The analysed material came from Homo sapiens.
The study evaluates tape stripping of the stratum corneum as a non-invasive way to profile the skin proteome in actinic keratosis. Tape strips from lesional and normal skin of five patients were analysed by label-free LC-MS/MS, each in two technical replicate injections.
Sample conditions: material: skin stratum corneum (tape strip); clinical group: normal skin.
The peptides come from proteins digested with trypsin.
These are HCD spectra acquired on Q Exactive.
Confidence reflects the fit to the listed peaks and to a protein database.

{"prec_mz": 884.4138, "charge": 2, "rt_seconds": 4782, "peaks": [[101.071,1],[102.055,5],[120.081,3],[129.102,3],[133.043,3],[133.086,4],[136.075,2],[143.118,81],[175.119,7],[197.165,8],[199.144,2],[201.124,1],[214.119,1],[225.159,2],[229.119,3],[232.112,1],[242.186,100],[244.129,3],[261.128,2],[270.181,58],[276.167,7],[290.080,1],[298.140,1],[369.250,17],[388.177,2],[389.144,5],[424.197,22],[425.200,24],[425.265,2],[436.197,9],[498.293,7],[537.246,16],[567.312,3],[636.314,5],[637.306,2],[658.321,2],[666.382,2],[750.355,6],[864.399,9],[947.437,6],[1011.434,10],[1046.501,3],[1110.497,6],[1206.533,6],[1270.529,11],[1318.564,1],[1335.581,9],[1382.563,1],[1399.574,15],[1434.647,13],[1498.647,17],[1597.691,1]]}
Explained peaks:
* 242.186 = a2+
* 143.118 = a1+
* 270.181 = b2+
* 369.250 = b3+
* 1498.647 = y12+
* 537.246 = y4+
* 1399.574 = y11+
* 1434.647 = y12-CH4SO+
* 1270.529 = y10+
* 1011.434 = y8+
* 1335.581 = y11-CH4SO+
* 436.197 = y3+
* 864.399 = y7+
* 175.119 = y1+
* 276.167 = y2+
* 498.293 = b4+
* 1206.533 = y10-CH4SO+
* 1110.497 = y9+
* 947.437 = y8-CH4SO+
* 750.355 = y6+
* 102.055 = Imm-E
* 636.314 = y5+
* 1046.501 = y9-CH4SO+
* 133.043 = Imm-C(cam)
* 229.119 = internal-VE
* 199.144 = internal-VV
* 658.321 = b5+
* 214.119 = internal-NV
* 201.124 = internal-VT
* 290.080 = internal-EC(+57.02)
Peptide candidates:
1. (+57.02)-LVVEC(+57.02)VM(+15.99)NNVTC(+57.02)TR, 70%
Neutral mass: 1766.813 Da